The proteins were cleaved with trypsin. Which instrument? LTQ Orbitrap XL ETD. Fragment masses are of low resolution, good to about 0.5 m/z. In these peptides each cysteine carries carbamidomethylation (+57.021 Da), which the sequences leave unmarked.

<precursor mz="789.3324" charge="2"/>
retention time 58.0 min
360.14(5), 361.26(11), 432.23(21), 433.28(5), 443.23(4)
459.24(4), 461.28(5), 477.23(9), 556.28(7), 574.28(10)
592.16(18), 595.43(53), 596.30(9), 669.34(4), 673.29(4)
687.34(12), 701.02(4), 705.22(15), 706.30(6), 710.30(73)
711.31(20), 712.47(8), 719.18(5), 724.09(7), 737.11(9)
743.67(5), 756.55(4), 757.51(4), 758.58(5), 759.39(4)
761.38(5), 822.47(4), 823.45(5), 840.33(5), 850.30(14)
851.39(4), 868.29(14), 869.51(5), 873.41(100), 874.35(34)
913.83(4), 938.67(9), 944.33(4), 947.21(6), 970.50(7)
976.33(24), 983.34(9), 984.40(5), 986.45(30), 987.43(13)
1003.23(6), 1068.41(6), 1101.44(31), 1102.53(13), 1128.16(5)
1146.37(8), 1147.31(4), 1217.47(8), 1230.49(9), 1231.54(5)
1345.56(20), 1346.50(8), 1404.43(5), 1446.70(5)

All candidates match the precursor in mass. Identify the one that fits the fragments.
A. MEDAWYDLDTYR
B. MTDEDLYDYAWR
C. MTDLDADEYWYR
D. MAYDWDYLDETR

It is B, MTDEDLYDYAWR. Matched b and y ions stand at 2 for A, 19 for B, 7 for C and 2 for D.

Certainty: 99%
Labelled peaks:
361.26,y2
432.23,y3
433.28,y3 M+1
459.24,b4-H2O
477.23,b4
574.28,b5-H2O
592.16,b5
595.43,y4
596.30,y4 M+1
673.29,y10(2+)
687.34,b6-H2O
705.22,b6
706.30,b6 M+1
710.30,y5
711.31,y5 M+1
840.33,a7
850.30,b7-H2O
851.39,b7-H2O M+1
868.29,b7
873.41,y6
874.35,y6 M+1
983.34,b8
984.40,b8 M+1
986.45,y7
987.43,y7 M+1
1101.44,y8
1102.53,y8 M+1
1146.37,b9
1147.31,b9 M+1
1217.47,b10
1230.49,y9
1231.54,y9 M+1
1345.56,y10
1346.50,y10 M+1
1446.70,y11